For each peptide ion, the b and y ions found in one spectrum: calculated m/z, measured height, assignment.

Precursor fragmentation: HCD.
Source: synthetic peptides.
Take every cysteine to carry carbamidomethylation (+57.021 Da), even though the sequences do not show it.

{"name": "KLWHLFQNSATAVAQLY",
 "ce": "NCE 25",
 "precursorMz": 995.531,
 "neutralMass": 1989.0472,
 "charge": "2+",
 "ions": [[182.081,7,"y1"],[242.186,1,"b2"],[295.165,11,"y2"],[423.224,10,"y3"],[428.266,3,"b3"],[494.261,11,"y4"],[565.325,3,"b4"],[593.329,4,"y5"],[613.327,2,"b10++"],[663.851,6,"b11++"],[664.366,4,"y6"],[678.409,7,"b5"],[699.370,31,"b12++"],[748.904,49,"b13++"],[765.414,2,"y7"],[784.423,45,"b14++"],[825.477,4,"b6"],[848.452,93,"b15++"],[904.994,100,"b16++"],[953.536,5,"b7"],[1067.578,2,"b8"],[1154.611,2,"b9"],[1225.648,4,"b10"],[1326.695,4,"b11"],[1397.732,4,"b12"],[1496.801,8,"b13"],[1567.838,2,"b14"]]}

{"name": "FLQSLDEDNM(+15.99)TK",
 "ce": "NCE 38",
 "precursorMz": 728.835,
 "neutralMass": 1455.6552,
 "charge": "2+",
 "ions": [[147.113,43,"y1"],[248.160,71,"y2"],[261.160,100,"b2"],[389.218,28,"b3"],[395.196,52,"y3"],[476.250,10,"b4"],[509.239,86,"y4"],[624.266,55,"y5"],[753.308,51,"y6"],[868.335,86,"y7"],[981.419,25,"y8"],[1068.451,51,"y9"],[1196.510,5,"y10"]]}

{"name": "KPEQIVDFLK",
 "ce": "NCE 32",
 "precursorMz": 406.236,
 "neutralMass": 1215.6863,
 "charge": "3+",
 "ions": [[147.113,81,"y1"],[226.155,52,"b2"],[260.197,63,"y2"],[355.198,9,"b3"],[407.265,46,"y3"],[483.256,75,"b4"],[522.292,100,"y4"],[596.340,82,"b5"],[621.361,59,"y5"],[734.445,7,"y6"]]}

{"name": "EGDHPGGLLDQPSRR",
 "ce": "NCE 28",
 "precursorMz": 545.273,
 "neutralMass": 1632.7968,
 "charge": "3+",
 "ions": [[175.119,3,"y1"],[258.156,2,"y4++"],[322.185,36,"y5++"],[379.699,1,"y6++"],[418.252,1,"y3"],[439.157,12,"b4"],[492.783,1,"y8++"],[515.305,3,"y4"],[521.294,2,"y9++"],[549.804,9,"y10++"],[598.331,100,"y11++"],[643.363,4,"y5"],[666.860,4,"y12++"],[724.374,2,"y13++"],[730.350,1,"b14++"],[752.884,1,"y14++"],[763.337,2,"b8"],[871.474,1,"y7"],[876.421,1,"b9"],[991.448,9,"b10"],[1119.506,1,"b11"]]}

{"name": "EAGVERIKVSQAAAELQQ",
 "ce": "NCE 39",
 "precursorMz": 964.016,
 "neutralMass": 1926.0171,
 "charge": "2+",
 "ions": [[147.076,34,"y1"],[201.087,46,"b2"],[258.108,100,"b3"],[275.135,21,"y2"],[357.177,10,"b4"],[388.219,4,"y3"],[486.219,4,"b5"],[491.788,5,"b9++"],[599.333,5,"b11++"],[634.852,5,"b12++"],[642.321,43,"b6"],[670.370,5,"b13++"],[705.889,4,"b14++"],[755.405,24,"b7"],[883.500,37,"b8"],[982.568,18,"b9"],[1069.600,9,"b10"],[1197.659,14,"b11"],[1268.696,14,"b12"],[1339.733,16,"b13"],[1410.770,16,"b14"],[1539.812,33,"b15"],[1652.897,4,"b16"]]}

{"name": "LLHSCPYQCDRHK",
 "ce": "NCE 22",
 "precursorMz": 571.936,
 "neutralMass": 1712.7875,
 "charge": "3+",
 "ions": [[147.113,7,"y1"],[220.640,11,"y3++"],[227.175,11,"b2"],[358.169,6,"y5++"],[364.234,23,"b3"],[451.266,6,"b4"],[552.256,16,"y8++"],[632.271,9,"y9++"],[675.788,100,"y10++"],[715.330,9,"y5"],[744.317,97,"y11++"],[784.348,23,"b12++"],[800.859,9,"y12++"]]}

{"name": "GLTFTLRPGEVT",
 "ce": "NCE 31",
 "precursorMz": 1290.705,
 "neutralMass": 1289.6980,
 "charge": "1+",
 "ions": [[502.251,72,"y5"],[658.352,15,"y6"],[771.436,13,"y7"],[789.462,100,"b7"],[1072.579,89,"b10"],[1171.647,35,"b11"]]}